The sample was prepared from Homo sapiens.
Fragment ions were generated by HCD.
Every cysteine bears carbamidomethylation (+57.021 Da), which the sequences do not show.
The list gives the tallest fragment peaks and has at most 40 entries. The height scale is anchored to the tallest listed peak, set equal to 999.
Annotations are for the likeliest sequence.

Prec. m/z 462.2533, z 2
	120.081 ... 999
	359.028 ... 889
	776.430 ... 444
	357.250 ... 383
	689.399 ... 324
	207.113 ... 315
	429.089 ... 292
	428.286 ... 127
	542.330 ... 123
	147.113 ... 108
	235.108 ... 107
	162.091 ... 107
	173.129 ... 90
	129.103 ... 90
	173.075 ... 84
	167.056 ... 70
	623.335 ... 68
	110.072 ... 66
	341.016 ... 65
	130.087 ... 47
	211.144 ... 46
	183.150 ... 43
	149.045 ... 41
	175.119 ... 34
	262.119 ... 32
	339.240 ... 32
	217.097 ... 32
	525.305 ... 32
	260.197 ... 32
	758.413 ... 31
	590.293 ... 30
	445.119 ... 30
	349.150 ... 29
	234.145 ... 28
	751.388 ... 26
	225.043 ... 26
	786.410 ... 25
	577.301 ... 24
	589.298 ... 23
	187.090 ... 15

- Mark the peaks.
  147.113 y1, 260.197 y2, 357.250 y3, 428.286 y4, 542.330 y5, 689.399 y6, 776.430 y7, 235.108 b2, 129.103 y1-H2O, 130.087 y1-NH3, 339.240 y3-H2O, 525.305 y5-NH3, 758.413 y7-H2O, 217.097 b2-H2O, 207.113 a2, 183.150 internal-PL-CO, 211.144 internal-PL, 262.119 internal-FN, 349.150 internal-SFN, 120.081 immonium F

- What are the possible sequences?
  FSFNAPLK, 0.99